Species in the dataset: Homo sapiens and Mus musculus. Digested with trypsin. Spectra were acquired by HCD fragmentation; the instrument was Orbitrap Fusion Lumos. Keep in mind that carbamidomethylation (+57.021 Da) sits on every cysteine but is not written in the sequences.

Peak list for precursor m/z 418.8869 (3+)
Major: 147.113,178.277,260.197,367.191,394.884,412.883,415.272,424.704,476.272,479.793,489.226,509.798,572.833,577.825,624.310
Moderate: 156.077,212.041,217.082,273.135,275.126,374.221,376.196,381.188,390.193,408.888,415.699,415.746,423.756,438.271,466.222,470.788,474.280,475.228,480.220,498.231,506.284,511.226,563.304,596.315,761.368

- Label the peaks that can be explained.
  [(147.113, "y(1)"), (260.197, "y(2)"), (476.272, "y(4)"), (506.284, "y(8)++"), (563.304, "y(9)++"), (390.193, "b(6)++"), (498.231, "b(8)++"), (511.226, "b(4)-H2O"), (624.310, "b(5)-H2O"), (761.368, "b(6)-H2O"), (381.188, "b(6)-H2O++"), (424.704, "b(7)-H2O++"), (489.226, "b(8)-H2O++"), (412.883, "parent-H2O+++"), (217.082, "internal SE")]

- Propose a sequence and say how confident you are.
  ENERLHSELK
Confidence: high

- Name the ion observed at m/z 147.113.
  m/z: 147.113 | Ion: y(1) | Description: the last residue (K), charge 1+

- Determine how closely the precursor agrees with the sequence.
  The error is +2.0 ppm relative to the theoretical m/z of 418.8861.

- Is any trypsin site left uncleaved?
  Uncut after R4; total 1.